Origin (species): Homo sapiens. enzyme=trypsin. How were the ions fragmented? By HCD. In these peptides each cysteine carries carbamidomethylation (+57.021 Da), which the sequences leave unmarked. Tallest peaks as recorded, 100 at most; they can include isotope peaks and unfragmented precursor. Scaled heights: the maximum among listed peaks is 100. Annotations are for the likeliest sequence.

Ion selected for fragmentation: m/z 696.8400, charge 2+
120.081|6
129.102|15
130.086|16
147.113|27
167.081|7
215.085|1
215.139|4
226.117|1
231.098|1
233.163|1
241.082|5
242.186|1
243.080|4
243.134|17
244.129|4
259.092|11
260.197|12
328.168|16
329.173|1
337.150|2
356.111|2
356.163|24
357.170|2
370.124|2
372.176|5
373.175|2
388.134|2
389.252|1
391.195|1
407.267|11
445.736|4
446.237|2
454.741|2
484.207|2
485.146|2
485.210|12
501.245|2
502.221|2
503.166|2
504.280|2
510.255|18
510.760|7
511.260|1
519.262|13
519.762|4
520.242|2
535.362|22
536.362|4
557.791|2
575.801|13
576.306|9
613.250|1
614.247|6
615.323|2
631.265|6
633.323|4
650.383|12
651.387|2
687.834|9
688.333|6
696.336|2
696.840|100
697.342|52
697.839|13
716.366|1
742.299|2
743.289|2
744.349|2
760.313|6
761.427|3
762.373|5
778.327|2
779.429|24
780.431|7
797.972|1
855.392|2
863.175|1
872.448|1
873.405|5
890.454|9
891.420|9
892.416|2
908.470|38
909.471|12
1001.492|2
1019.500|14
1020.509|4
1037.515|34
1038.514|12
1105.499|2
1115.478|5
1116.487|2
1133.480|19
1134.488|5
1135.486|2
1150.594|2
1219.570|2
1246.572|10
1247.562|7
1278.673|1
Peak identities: 120.081 (immonium F), 129.102 (y1-H2O), 130.086 (y1-NH3), 147.113 (y1), 215.085 (a2), 215.139 (internal IE-CO), 231.098 (internal EE-CO), 241.082 (internal EE-H2O), 242.186 (y2-H2O), 243.080 (b2), 243.134 (internal IE), 244.129 (internal DK), 259.092 (internal EE), 260.197 (y2), 328.168 (a3), 329.173 (a3+i), 356.163 (b3), 370.124 (internal EEE-H2O), 372.176 (internal IEE), 388.134 (internal EEE), 389.252 (y3-H2O), 391.195 (internal DKF), 407.267 (y3), 445.736 (y7-H2O^2), 446.237 (y7-H2O^2+i), 454.741 (y7^2), 485.210 (b4), 504.280 (internal DKFI), 510.255 (y8-H2O^2), 510.760 (y8-H2O^2+i), 511.260 (y8-H2O^2+2i), 519.262 (y8^2), 519.762 (y8^2+i), 520.242 (internal EDKF), 535.362 (y4), 536.362 (y4+i), 575.801 (y9^2), 576.306 (y9^2+i), 614.247 (b5), 650.383 (y5), 651.387 (y5+i), 687.834 (p-H2O^2), 688.333 (p-H2O^2+i), 696.840 (p^2), 697.342 (p^2+i), 697.839 (p^2+2i), 743.289 (b6), 761.427 (y6-H2O), 779.429 (y6), 780.431 (y6+i), 890.454 (y7-H2O), 908.470 (y7), 909.471 (y7+i), 1019.500 (y8-H2O), 1020.509 (y8-H2O+i), 1037.515 (y8), 1038.514 (y8+i), 1115.478 (b9-H2O), 1116.487 (b9-H2O+i), 1133.480 (b9), 1134.488 (b9+i), 1135.486 (b9+2i), 1150.594 (y9), 1246.572 (b10)
Ranking: {"(pyro)-QMIEEEDKFIK": "99%"}
PTMs: cyclisation to pyroglutamate on the N-terminus
Elemental formula: C62H97N13O21S
Theoretical neutral mass: 1391.6643 Da
Precursor error: +0.8 ppm
Matched intensity: 88%
Bonds covered: 9 of 10
Measured neutral mass: 1391.665 Da
Order not fixed by the main ion series: Q1-M2